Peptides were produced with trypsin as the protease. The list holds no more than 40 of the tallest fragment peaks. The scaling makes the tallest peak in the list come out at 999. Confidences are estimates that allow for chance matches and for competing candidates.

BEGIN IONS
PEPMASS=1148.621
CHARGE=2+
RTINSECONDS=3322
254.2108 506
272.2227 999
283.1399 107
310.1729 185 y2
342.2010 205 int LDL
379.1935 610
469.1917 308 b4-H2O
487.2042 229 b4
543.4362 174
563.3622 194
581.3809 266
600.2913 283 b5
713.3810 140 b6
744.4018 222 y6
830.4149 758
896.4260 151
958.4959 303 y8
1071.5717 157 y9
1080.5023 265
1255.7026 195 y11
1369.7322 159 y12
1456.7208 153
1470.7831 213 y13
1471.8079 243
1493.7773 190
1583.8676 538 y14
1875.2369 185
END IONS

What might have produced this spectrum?
1. EELDLIITNALIVDYTGIYK [high, 99%]

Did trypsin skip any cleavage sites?
It has none.

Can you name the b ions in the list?
b4, b5 and b6.